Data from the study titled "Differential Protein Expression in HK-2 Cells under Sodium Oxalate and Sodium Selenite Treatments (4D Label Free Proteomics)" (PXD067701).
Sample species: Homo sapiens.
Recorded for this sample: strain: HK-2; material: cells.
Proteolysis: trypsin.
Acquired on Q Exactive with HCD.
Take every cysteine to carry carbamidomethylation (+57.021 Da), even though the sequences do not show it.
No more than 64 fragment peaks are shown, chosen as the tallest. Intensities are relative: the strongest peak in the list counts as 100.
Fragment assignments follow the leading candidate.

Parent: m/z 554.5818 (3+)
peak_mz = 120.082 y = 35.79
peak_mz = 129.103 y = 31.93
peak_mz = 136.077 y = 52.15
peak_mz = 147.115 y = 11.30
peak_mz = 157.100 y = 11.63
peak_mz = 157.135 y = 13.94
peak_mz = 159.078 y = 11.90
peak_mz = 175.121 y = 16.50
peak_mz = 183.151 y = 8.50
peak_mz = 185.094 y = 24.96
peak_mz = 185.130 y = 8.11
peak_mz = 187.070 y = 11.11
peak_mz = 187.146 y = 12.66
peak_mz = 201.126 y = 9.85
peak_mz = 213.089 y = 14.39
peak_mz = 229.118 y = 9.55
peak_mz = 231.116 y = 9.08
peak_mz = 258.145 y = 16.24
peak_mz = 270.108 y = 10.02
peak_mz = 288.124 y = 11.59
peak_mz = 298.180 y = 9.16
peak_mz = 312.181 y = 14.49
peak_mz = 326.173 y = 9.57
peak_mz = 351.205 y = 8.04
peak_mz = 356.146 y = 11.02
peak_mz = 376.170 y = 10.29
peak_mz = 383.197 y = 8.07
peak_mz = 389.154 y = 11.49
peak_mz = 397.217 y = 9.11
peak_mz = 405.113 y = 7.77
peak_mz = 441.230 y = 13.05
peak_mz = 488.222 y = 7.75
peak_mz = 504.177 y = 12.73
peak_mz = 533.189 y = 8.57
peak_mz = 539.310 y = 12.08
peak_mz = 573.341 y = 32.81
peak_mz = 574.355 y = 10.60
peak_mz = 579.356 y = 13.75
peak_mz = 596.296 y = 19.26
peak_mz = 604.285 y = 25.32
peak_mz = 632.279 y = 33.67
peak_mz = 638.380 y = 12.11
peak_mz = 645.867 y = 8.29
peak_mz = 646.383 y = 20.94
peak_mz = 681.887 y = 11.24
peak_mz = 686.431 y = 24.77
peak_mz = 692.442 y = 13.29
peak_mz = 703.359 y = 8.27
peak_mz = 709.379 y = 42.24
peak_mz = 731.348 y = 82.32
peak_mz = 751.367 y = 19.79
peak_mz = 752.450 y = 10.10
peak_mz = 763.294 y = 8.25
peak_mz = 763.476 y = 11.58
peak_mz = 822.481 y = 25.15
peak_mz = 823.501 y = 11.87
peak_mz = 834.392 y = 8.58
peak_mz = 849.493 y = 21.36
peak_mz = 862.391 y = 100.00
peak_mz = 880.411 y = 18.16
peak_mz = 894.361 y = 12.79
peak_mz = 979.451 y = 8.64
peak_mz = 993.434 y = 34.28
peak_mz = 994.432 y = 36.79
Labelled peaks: 862.391 y6-H2O, 136.077 immonium Y, 120.082 immonium F, 604.285 y4, 185.094 a2, 751.367 y5, 880.411 y6, 175.121 y1, 312.181 y2, 213.089 b2, 441.230 y3, 979.451 y7
Suggested sequence: DPYCFVEFYEHR
Certainty: confident
Calculated monoisotopic mass: 1660.6980 Da
Error: +15.4 ppm
Intensity explained: 29%
Bond coverage: 8 of 11
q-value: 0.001
Species: Homo sapiens
Precursor neutral mass: 1660.724 Da
Specificity: one end was not made by the enzyme
Residues the ladder does not order: D1-P2, Y3-F5